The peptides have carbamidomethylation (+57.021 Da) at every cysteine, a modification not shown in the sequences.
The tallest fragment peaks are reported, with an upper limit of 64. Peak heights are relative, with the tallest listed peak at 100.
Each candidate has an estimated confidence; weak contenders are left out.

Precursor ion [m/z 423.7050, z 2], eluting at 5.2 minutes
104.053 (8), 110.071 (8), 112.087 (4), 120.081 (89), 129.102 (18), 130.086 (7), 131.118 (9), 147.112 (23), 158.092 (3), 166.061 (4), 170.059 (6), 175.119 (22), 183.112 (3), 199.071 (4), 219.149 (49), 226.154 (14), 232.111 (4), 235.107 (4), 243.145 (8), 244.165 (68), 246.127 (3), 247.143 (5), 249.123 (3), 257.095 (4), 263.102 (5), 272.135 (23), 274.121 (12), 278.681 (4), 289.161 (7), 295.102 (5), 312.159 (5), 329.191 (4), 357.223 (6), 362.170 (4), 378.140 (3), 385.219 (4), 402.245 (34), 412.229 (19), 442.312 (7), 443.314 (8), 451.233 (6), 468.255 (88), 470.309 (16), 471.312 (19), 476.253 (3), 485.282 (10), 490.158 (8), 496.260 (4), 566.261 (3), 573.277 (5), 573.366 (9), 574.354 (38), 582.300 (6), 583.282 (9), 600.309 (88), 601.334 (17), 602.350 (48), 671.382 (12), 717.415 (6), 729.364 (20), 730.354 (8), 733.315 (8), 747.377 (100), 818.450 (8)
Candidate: LCVDDPK (prob. 90%)
Matched intensity: 14% | Neutral mass: 845.395 Da
Assigned peaks:
104.053 8 none
110.071 8 none
112.087 4 none
120.081 89 none
129.102 18 y1-H2O+
130.086 7 y1-NH3+
131.118 9 none
147.112 23 y1+
158.092 3 none
166.061 4 none
170.059 6 none
175.119 22 none
183.112 3 none
199.071 4 none
219.149 49 none
226.154 14 y2-H2O+
232.111 4 none
235.107 4 none
243.145 8 none
244.165 68 y2+
246.127 3 a2+
247.143 5 none
249.123 3 none
257.095 4 none
263.102 5 none
272.135 23 none
274.121 12 b2+
278.681 4 none
289.161 7 none
295.102 5 none
312.159 5 none
329.191 4 none
357.223 6 none
362.170 4 none
378.140 3 none
385.219 4 none
402.245 34 none
412.229 19 none
442.312 7 none
443.314 8 none
451.233 6 none
468.255 88 none
470.309 16 none
471.312 19 none
476.253 3 none
485.282 10 none
490.158 8 none
496.260 4 none
566.261 3 none
573.277 5 none
573.366 9 none
574.354 38 none
582.300 6 none
583.282 9 none
600.309 88 none
601.334 17 none
602.350 48 none
671.382 12 none
717.415 6 none
729.364 20 none
730.354 8 none
733.315 8 y6+
747.377 100 none
818.450 8 none

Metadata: Digest: trypsin. Mass spectrometer used: Orbitrap Fusion Lumos.